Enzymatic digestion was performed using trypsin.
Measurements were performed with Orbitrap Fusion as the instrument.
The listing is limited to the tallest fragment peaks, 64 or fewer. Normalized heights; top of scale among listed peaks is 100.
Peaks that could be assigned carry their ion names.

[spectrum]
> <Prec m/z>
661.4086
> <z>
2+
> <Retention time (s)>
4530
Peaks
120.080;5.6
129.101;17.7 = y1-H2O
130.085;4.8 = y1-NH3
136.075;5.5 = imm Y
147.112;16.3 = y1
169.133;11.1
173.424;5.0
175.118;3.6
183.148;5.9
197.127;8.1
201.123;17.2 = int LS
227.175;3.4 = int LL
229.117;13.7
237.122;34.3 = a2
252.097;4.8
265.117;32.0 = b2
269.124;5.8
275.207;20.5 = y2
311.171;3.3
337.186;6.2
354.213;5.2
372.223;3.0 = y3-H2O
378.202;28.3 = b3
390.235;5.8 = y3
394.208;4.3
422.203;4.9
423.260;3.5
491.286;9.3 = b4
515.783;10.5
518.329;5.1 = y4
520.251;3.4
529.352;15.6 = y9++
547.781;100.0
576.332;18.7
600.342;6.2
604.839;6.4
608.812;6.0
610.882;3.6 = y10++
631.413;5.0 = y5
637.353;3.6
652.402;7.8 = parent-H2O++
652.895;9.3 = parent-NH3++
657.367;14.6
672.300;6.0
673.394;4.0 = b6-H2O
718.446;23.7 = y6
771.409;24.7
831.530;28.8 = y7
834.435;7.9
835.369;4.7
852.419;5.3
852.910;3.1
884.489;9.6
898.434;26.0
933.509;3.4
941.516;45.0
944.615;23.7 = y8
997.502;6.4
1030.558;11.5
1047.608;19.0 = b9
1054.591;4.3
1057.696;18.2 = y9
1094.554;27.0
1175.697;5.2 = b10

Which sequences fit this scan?
TYLLLSLKDKK (99%)
Probable second peptide in the scan: VEPVNM(ox)VDYIK (2+), giving b2 229.117, y3 423.260, y5 637.353, y7 898.434, y8 997.502, y9 1094.554